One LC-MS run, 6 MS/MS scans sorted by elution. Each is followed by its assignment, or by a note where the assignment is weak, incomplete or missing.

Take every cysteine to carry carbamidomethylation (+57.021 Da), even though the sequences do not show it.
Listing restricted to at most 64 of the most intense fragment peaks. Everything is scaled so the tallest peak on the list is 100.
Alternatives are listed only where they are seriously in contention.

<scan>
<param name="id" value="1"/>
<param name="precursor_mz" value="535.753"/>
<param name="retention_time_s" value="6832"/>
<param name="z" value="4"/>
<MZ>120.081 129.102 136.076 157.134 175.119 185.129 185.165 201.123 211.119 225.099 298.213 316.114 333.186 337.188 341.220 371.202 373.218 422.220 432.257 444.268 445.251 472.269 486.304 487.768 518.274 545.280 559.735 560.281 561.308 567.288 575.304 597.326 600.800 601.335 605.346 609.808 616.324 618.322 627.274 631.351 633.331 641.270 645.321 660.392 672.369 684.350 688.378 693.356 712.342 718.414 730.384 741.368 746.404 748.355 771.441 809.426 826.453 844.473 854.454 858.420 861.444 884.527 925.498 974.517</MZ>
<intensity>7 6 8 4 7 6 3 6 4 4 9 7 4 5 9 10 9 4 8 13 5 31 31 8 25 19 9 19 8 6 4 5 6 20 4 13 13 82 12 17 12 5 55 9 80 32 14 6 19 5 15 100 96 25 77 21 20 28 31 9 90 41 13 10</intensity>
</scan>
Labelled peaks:
  371.20 y3 +SHK
  518.27 y4 +F
  631.35 y5 +L
  559.74 b10^2
  641.27 b11^2 +Y
  129.10 y1-H2O
  560.28 y9-NH3^2
  120.08 imm F
  136.08 imm Y
Suggested sequence: GDSKKDDEENYLDLFSHK - likely
Likely co-fragmented peptide: ARPFPDGLAEDIDKGEVSAR (4+), giving y1 175.12, y3 333.19, y4 432.26, b4 472.27, y6 618.32, b6 684.35, b7 741.37, b8 854.45, y8 861.44

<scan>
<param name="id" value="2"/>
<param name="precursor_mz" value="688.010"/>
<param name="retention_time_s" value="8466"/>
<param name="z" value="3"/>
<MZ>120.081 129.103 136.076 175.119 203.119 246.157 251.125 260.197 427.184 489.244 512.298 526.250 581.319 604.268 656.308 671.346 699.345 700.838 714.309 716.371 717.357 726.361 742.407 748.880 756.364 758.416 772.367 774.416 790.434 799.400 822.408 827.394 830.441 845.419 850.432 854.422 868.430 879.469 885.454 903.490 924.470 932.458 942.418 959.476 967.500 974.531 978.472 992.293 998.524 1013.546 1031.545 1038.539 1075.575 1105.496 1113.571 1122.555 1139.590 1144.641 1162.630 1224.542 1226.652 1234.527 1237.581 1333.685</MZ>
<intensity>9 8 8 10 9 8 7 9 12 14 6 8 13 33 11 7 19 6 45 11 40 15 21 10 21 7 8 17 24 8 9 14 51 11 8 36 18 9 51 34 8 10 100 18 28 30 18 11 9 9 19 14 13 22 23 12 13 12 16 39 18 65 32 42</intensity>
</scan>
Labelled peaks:
  175.12 y1 +R
  726.36 y5
  854.42 y6 +Q
  967.50 y7 +I
  1038.54 y8 +A
  1139.59 y9 +T
  699.35 y12^2 +GNS
  748.88 y13^2 +V
  822.41 y14^2 +F
  1122.56 y9-NH3
  1333.69 y12-CH4SO
  120.08 imm F
Suggested sequence: MSVTFVGNSTAIQEM(ox)FKR - very likely

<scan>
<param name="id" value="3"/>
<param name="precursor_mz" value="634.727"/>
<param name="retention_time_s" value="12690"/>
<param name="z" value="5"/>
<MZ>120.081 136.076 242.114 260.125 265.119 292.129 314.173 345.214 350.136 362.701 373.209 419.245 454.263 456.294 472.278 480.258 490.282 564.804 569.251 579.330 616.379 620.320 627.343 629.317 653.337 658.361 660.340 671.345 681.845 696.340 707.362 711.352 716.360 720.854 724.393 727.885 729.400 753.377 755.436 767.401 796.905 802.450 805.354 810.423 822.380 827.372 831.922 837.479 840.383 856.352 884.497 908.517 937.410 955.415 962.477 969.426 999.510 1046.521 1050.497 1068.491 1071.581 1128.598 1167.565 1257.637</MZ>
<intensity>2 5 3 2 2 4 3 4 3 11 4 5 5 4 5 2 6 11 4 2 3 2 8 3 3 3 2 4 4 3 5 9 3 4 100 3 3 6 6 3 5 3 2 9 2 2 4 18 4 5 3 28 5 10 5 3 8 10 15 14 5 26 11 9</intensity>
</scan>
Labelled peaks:
  419.25 y3 +IMR
  490.28 y4 +A
  627.34 y5 +H
  314.17 y5^2
  724.39 y6 +P
  362.70 y6^2
  837.48 y7 +L
  908.52 y8 +A
  1071.58 y9 +Y
  1128.60 y10 +G
  564.80 y10^2
  1257.64 y11 +E
  767.40 y13^2 +IY
  260.13 b3 +TTG
  373.21 b4 +I
  472.28 b5 +V
  720.85 b15^2
  707.36 y6-NH3
  620.32 y11-H2O^2
  242.11 b3-H2O
  454.26 b5-H2O
  345.21 a4
  292.13 GYA internal
  350.14 YEG internal
  136.08 imm Y
Suggested sequence: TTGIVLDSGDGVSHTVPIYEGYALPHAIMR - very likely

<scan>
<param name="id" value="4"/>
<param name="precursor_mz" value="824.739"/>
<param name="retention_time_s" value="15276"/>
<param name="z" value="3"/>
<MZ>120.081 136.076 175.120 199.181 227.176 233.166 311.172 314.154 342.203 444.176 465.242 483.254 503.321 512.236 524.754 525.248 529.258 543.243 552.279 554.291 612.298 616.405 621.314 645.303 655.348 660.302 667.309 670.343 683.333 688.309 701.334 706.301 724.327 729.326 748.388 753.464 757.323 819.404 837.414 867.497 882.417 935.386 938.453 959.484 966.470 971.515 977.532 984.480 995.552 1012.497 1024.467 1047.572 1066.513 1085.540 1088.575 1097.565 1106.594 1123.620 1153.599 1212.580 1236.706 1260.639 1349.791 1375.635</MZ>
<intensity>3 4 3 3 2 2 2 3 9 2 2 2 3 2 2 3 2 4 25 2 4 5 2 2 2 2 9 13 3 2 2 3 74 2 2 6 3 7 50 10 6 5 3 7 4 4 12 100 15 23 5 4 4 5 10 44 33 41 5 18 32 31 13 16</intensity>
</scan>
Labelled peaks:
  175.12 y1 +R
  552.28 y4 +YVD
  667.31 y5 +D
  724.33 y6 +G
  837.41 y7 +L
  984.48 y8 +F
  1097.57 y9 +L
  1260.64 y10 +Y
  227.18 b2 +LL
  342.20 b3 +D
  670.34 b7
  882.42 b9 +PD
  1212.58 b12 +TTQ
  1375.64 b13 +Y
  819.40 y7-H2O
  966.47 y8-H2O
  1066.51 b11-H2O
  199.18 a2
  543.24 PDTTQ internal
  706.30 PDTTQY internal
  120.08 imm F
  136.08 imm Y
Suggested sequence: LLDVGGDPDTTQYLFLGDYVDR - near certain
Likely co-fragmented peptide: APVNTAELTDLLIQQNHIGSVIK (3+), giving b5 483.25, y5 503.32, b6 554.29, y6 616.41, b7 683.33, y7 753.46, b10 1012.50, y10 1123.62, y11 1236.71, y12 1349.79

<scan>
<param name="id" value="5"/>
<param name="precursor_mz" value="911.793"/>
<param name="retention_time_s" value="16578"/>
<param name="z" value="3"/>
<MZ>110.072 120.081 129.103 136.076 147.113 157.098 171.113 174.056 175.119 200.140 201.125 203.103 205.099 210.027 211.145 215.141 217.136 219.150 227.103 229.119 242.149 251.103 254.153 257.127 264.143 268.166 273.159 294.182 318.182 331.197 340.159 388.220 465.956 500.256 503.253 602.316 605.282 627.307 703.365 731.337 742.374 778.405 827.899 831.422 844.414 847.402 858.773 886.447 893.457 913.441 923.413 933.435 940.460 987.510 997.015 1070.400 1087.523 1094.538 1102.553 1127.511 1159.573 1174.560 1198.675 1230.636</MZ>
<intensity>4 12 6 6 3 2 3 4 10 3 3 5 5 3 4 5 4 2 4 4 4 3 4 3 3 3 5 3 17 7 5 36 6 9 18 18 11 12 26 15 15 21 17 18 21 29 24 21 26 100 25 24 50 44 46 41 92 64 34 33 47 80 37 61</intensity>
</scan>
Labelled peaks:
  147.11 y1 +K
  331.20 y3 +PS
  388.22 y4 +G
  503.25 y5 +D
  602.32 y6 +V
  703.37 y7 +T
  1230.64 y12
  893.46 y17^2
  1094.54 y21^2
  205.10 b2 +FG
  318.18 b3 +I
  129.10 y1-H2O
  157.10 y3-H2O^2
  110.07 imm H
  120.08 imm F
Suggested sequence: FGIVEGLMTTVHAM(ox)TANQLTVDGPSK - likely; else FGIVEGLM(ox)TTVHAMTANQLTVDGPSK - long shot

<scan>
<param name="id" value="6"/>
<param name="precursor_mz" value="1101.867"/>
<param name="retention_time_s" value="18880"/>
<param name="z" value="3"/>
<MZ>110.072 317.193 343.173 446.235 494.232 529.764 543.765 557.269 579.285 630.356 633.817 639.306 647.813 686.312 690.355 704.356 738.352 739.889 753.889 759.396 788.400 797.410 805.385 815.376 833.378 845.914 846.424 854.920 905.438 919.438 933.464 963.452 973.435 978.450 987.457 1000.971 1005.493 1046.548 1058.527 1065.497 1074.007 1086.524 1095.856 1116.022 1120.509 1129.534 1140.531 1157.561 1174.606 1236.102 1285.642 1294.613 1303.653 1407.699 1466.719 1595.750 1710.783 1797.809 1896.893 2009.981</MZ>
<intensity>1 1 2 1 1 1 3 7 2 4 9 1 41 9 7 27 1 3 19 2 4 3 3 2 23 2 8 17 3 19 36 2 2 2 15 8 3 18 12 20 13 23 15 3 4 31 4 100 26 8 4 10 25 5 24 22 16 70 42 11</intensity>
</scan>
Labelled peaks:
  317.19 y3 +AAR
  446.24 y4 +E
  630.36 y6 +AL
  759.40 y7 +E
  846.42 y8 +S
  933.46 y9 +S
  1046.55 y10 +I
  1174.61 y11 +Q
  1303.65 y12 +E
  1466.72 y13 +Y
  1595.75 y14 +E
  1710.78 y15 +D
  1797.81 y16 +S
  1896.89 y17 +V
  2009.98 y18 +L
  1005.49 y18^2
  1074.01 y19^2 +H
  1236.10 y23^2
  343.17 b3 +RAD
  557.27 b5 +VD
  686.31 b6 +E
  833.38 b7 +F
  987.46 b9 +PG
  494.23 b9^2
  1086.52 b10 +V
  543.77 b10^2
  1157.56 b11 +A
  579.29 b11^2
  1294.61 b12 +H
  647.81 b12^2
  1407.70 b13 +L
  704.36 b13^2
  753.89 b14^2 +V
  797.41 b15^2 +S
  854.92 b16^2 +D
  919.44 b17^2 +E
  1000.97 b18^2 +Y
  1065.50 b19^2 +E
  1129.53 b20^2 +Q
  1285.64 y12-H2O
  815.38 b7-H2O
  1140.53 b11-NH3
  639.31 b12-NH3^2
  788.40 b15-H2O^2
  845.91 b16-H2O^2
  1120.51 b20-H2O^2
  805.39 a7
  1058.53 a10
  1095.86 precursor-H2O^3
  110.07 imm H
Suggested sequence: RADVDEFPGVAHLVSDEYEQISSEALEAAR - near certain

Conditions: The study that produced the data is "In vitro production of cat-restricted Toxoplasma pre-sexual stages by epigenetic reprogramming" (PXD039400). Species listed for the study: Homo sapiens and Toxoplasma gondii RH. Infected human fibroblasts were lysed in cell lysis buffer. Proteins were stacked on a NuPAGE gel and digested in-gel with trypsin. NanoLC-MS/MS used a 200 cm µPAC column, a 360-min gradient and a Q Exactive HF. The proteins were cleaved with trypsin. Measured on Q Exactive HF.